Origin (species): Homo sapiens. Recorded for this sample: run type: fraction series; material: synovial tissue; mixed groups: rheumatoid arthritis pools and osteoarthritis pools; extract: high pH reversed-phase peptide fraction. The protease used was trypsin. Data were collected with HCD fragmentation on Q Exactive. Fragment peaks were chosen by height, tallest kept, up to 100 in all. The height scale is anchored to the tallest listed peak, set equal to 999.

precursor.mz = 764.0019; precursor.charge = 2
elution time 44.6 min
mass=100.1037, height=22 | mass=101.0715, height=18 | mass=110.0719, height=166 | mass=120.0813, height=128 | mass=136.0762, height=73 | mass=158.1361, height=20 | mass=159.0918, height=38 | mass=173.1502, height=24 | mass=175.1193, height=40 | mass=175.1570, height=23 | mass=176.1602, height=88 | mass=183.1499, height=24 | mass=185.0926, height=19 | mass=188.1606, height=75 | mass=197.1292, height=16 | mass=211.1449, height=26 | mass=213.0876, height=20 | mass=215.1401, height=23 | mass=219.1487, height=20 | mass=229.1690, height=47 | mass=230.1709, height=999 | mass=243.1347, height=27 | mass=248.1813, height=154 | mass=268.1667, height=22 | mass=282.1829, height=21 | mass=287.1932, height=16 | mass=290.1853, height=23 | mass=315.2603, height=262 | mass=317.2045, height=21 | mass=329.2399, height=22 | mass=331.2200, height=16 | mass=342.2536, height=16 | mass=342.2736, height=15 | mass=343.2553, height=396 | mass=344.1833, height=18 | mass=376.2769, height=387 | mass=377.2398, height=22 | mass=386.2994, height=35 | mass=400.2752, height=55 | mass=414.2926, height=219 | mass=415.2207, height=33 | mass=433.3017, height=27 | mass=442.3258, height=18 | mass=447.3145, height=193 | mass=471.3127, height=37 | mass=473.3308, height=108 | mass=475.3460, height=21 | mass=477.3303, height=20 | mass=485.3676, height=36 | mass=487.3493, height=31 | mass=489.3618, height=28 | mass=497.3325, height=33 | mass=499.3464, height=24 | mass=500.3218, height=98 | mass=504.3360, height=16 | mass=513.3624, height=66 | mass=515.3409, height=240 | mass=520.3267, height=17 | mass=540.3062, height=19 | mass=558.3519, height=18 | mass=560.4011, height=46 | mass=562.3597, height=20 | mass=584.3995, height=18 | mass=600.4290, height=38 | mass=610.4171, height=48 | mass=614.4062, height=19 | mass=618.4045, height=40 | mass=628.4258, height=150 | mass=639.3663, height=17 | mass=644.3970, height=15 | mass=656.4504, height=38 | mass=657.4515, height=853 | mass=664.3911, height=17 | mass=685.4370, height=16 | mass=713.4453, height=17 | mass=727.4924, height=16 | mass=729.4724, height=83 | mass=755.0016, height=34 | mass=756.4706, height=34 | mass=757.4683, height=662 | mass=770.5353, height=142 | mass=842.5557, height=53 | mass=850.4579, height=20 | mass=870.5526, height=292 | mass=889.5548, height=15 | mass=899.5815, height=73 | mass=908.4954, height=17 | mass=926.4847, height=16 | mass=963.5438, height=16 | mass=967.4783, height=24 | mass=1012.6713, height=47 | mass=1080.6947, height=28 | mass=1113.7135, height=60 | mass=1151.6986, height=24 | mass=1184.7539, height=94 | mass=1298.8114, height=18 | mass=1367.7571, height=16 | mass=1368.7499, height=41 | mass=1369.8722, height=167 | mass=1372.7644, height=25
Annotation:
ion	m/z
internal-IP-CO	183.1499
internal-TL-H2O	197.1292
internal-IP	211.1449
internal-TL	215.1401
intact tag	230.1709
internal-LE	243.1347
internal-PLA	282.1829
a1	315.2603
b1	343.2553
internal-TLE	344.1833
y1	376.2769
a2	386.2994
b2	414.2926
internal-ATLE	415.2207
y2	447.3145
a3	487.3493
b3-H2O	497.3325
b3	515.3409
y3	560.4011
a4	600.4290
b4-H2O	610.4171
b4	628.4258
y4	657.4515
a5	729.4724
precursor-H2O++	755.0016
b5	757.4683
y5	770.5353
a6	842.5557
b6	870.5526
y6	899.5815
y7	1012.6713
b8	1080.6947
y8	1113.7135
y9	1184.7539
Likeliest peptide: (+229.16)-IATLEIPLAK(+229.16), 99%
Mods: a TMT 6/10/11-plex tag on the N-terminus and a TMT 6/10/11-plex tag on K10
Formula: C66[13C]8H129N13[15N]2O18
Precursor mass error: +2.8 ppm
Intensity explained: 70%
Bonds covered: 9 of 9
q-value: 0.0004
Protein match: Titin (TTN, Q8WZ42)
Location: 4625-4634
Protein's organism: Homo sapiens
Precursor neutral mass: 1525.989 Da